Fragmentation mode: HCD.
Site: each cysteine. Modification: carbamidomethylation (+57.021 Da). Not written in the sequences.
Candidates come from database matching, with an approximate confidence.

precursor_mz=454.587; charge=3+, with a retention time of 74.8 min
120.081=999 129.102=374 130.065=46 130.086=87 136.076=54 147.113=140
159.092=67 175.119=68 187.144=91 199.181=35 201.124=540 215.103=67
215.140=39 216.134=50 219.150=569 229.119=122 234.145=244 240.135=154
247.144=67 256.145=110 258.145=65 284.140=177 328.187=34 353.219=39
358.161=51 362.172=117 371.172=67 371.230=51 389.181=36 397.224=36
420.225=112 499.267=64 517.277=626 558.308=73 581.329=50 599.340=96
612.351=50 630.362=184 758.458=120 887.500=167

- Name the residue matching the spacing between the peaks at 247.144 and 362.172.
  It works out to 115.028, which fits aspartate (D) (residue mass 115.027).

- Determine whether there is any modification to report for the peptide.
  No, there is none to report.

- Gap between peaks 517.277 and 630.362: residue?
  Gap: 113.085 | Match: leucine or isoleucine (L/I) | Residue mass: 113.084

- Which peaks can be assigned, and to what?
  147.113 y1; 234.145 y2; 420.225 y3; 517.277 y4; 630.362 y5; 758.458 y6; 887.500 y7; 558.308 y9^2; 247.144 b2; 362.172 b3; 129.102 y1-H2O; 130.086 y1-NH3; 216.134 y2-H2O; 499.267 y4-H2O; 612.351 y5-H2O; 219.150 a2; 201.124 int(DI-CO); 215.103 int(VD); 229.119 int(DI); 240.135 int(EK-H2O); 256.145 int(PW-CO); 258.145 int(EK); 284.140 int(PW); 328.187 int(VDI); 353.219 int(IEK-H2O); 358.161 int(DIE); 371.172 int(PWS); 371.230 int(IEK); 397.224 int(LPW); 120.081 F immonium; 159.092 W immonium

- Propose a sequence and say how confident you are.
  FVDIEKLPWSK, firm

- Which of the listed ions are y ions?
  y1, y2, y3, y4, y5, y6, y7 and y9.